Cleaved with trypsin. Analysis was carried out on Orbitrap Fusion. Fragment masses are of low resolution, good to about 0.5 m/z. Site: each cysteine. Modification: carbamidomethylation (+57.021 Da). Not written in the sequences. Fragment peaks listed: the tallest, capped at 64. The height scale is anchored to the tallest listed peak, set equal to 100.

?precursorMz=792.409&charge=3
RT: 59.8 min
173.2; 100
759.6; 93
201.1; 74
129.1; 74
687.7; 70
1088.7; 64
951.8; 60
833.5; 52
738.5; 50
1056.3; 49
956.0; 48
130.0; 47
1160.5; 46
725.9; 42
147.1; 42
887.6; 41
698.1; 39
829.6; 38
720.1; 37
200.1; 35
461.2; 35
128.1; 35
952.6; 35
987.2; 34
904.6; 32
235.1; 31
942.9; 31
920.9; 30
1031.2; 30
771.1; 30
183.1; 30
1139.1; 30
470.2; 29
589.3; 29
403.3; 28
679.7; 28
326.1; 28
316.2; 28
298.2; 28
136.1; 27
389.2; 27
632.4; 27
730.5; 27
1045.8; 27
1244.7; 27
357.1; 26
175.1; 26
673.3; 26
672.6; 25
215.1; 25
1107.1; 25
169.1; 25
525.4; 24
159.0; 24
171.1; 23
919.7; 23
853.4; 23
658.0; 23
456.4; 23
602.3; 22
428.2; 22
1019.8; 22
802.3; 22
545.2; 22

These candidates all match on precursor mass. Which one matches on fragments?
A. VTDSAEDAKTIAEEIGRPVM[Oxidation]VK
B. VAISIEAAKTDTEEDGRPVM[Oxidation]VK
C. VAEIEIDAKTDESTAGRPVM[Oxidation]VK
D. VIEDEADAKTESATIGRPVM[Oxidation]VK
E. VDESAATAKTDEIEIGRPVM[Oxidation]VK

Result: A, VTDSAEDAKTIAEEIGRPVM[Oxidation]VK.

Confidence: 0.99
Assigned peaks: y1-H2O at 129.1; y1 at 147.1; a2 at 173.2; b2-H2O at 183.1; b2 at 201.1; b3-H2O at 298.2; b3 at 316.2; b4 at 403.3; y5 at 589.3; y12²⁺ at 679.7; y19³⁺ at 687.7; y20³⁺ at 725.9; y21³⁺ at 759.6; y7 at 802.3; y15²⁺ at 829.6; b18²⁺ at 942.9; y17²⁺ at 951.8; y18²⁺ at 987.2; y11 at 1244.7